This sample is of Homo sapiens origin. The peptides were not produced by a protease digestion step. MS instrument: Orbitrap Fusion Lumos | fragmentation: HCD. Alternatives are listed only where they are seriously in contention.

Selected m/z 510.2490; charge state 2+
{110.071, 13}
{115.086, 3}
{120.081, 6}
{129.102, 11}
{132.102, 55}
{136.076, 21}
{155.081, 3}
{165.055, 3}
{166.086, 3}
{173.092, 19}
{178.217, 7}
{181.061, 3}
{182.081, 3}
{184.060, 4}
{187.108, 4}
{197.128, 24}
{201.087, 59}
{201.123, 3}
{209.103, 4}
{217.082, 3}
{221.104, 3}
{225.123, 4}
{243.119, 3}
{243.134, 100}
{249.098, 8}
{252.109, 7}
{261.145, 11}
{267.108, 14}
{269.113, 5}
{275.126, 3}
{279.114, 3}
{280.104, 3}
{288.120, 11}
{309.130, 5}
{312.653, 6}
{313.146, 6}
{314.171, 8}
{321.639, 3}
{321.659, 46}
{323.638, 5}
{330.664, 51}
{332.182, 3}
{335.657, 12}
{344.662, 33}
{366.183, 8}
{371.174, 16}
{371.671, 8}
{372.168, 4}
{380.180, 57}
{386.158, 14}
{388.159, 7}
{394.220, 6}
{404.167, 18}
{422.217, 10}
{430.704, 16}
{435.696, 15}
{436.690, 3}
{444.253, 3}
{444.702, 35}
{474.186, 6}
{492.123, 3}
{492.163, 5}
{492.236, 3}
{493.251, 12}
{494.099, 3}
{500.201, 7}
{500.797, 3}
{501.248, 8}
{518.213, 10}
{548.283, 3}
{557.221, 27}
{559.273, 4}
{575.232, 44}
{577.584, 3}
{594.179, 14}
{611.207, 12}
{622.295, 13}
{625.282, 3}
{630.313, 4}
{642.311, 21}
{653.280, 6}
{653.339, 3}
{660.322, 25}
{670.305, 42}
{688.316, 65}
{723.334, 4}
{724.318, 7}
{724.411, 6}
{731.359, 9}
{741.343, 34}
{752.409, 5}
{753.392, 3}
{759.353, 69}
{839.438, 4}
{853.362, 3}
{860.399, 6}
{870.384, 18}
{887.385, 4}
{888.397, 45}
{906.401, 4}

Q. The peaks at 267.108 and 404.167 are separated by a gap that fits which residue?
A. Peak-to-peak difference 137.059; matches histidine (H), residue mass 137.059.

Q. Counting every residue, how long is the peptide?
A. Number of residues: 9.

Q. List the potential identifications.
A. EHHNGIAEL 99%

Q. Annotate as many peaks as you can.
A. 243.13 (y2-H2O) | 759.35 (b7) | 688.32 (b6) | 201.09 (int. AE) | 380.18 (b7++) | 132.10 (y1) | 888.40 (b8) | 575.23 (b5) | 670.31 (b6-H2O) | 444.70 (b8++) | 741.34 (b7-H2O) | 344.66 (b6++) | 557.22 (b5-H2O) | 660.32 (a6) | 173.09 (int. AE-CO) | 404.17 (b3) | 870.38 (b8-H2O) | 371.17 (b7-H2O++) | 435.70 (b8-H2O++) | 386.16 (b3-H2O) | 267.11 (b2) | 110.07 (imm. H) | 335.66 (b6-H2O++) | 288.12 (b5++) | 261.15 (y2) | 518.21 (b4) | 422.22 (int. HNGI) | 731.36 (a7) | 249.10 (b2-H2O) | 371.67 (b7-NH3++) | 501.25 (precursor-H2O++) | 314.17 (y3-H2O) | 252.11 (int. HN) | 500.20 (b4-H2O) | 860.40 (a8) | 309.13 (int. HNG) | 753.39 (y7) | 275.13 (int. HH) | 332.18 (y3) | 279.11 (b5-H2O++)